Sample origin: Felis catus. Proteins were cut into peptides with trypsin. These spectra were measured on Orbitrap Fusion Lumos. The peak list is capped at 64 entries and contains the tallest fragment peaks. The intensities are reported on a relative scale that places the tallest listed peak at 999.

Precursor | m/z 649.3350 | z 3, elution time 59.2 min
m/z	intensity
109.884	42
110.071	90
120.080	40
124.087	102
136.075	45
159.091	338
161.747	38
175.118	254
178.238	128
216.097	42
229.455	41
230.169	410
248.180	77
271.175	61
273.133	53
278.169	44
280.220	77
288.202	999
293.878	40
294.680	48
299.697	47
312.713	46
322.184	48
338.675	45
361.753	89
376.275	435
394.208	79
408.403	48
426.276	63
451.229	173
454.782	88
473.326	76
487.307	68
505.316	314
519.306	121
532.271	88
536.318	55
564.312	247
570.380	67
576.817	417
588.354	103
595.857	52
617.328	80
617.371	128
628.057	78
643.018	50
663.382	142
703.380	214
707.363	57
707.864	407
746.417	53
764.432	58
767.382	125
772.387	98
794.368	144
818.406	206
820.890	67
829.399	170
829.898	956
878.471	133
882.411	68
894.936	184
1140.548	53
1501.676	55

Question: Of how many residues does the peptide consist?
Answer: 12 amino acid residues.

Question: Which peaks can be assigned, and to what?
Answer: immonium F 120.080, immonium Y 136.075, y1 175.118, whole tag 230.169, y2-NH3 271.175, y2 288.202, b3++ 426.276, b4++ 454.782, b5++ 519.306, y4 532.271, b6++ 576.817, b8++ 707.864, b9++ 772.387, y6 794.368, b10-H2O++ 820.890, b10++ 829.898

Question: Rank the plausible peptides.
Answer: [+229.1629]-K[+229.1629]YTGEDFDEDLR - high

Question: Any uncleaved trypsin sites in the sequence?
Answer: Yes; the enzyme missed 1, after K1.

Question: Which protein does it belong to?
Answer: AAA+ ATPase domain-containing protein (DYNC1H1, A0ABI7XU61), residues 2966 to 2977.

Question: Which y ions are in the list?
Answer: y1, y2, y4 and y6.

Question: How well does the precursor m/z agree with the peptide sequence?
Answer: Compared with the calculated m/z (649.3351), the error amounts to -0.2 ppm.